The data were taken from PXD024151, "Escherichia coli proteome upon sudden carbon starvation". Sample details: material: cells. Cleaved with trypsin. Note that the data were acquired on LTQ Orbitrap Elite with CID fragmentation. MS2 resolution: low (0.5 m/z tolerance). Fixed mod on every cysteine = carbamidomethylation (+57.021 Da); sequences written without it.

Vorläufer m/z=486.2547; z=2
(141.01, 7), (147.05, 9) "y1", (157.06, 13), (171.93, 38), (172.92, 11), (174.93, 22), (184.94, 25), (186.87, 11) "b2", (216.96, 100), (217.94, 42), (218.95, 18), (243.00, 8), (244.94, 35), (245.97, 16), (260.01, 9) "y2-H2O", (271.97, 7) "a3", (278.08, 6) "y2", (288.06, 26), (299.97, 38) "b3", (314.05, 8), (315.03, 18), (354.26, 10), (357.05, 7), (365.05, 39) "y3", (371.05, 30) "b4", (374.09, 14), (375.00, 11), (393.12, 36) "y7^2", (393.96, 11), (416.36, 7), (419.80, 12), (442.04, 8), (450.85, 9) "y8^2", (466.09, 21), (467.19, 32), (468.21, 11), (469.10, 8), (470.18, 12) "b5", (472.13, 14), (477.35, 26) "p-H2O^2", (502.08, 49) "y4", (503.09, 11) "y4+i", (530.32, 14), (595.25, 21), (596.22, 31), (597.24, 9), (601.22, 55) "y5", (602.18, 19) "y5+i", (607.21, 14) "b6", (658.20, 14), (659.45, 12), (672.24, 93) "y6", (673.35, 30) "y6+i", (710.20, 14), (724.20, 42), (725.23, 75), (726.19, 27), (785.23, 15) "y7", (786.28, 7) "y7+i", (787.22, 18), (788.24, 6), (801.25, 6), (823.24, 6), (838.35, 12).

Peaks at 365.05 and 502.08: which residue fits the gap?
Delta = 137.03; match: histidine (H) (residue mass 137.06).

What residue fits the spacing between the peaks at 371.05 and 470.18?
For a gap of 99.13, the match is valine (V), with residue mass 99.07.

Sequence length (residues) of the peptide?
Residues: 9.

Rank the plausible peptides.
ADIAVHSMK 99%

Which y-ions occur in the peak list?
y1, y2, y3, y4, y5, y6, y7 and y8.

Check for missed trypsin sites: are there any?
Zero missed sites.

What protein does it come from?
Porphobilinogen deaminase (hemC, Q8XAP3), residues 75 to 83.

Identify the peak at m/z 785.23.
m/z 785.23 is y7: the last 7 residues (IAVHSMK), charge 1+.